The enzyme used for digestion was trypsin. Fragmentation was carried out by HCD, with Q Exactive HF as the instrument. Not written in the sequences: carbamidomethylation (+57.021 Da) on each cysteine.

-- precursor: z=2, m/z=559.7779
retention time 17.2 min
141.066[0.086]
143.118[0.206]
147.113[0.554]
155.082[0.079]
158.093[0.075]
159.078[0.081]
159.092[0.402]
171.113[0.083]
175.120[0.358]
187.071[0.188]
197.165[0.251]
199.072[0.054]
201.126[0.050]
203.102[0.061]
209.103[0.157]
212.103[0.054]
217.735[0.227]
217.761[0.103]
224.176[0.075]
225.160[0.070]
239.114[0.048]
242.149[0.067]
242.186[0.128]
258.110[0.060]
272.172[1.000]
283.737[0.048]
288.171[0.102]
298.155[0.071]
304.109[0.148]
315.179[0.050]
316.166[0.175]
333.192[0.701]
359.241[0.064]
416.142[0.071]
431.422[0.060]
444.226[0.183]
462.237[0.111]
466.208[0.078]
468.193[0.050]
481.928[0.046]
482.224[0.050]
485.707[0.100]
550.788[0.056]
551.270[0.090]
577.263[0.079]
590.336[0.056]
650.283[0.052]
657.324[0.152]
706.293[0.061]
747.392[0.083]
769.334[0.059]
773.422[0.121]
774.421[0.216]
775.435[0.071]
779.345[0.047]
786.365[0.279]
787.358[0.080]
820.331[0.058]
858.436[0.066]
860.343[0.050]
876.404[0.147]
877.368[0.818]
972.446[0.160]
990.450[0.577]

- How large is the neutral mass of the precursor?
  Computed: 1117.541 Da. Method: (m/z − 1.00728) × 2.

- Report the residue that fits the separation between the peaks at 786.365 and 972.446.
  The difference is 186.081, which corresponds to tryptophan (W), residue mass 186.079.

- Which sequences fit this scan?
  1. KLGNEDEWK (0.99)

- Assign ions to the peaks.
  143.118 (internal LG-CO); 147.113 (y1); 159.092 (immonium W); 171.113 (internal LG); 224.176 (b2-H2O); 225.160 (b2-NH3); 242.186 (b2); 315.179 (y2-H2O); 316.166 (y2-NH3); 333.192 (y2); 416.142 (internal GNED); 444.226 (y3-H2O); 462.237 (y3); 551.270 (precursor-NH3 2+); 577.263 (y4); 657.324 (b6); 706.293 (y5); 769.334 (b7-NH3); 786.365 (b7); 820.331 (y6); 860.343 (y7-NH3); 877.368 (y7); 972.446 (b8); 990.450 (y8)

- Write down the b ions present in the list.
  b2, b6, b7 and b8.

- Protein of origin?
  Interferon-induced GTP-binding protein Mx1 (MX1, P79135), residues 102 to 110.

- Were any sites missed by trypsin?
  It contains 1, located after K1.

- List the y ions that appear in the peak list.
  y1, y2, y3, y4, y5, y6, y7 and y8.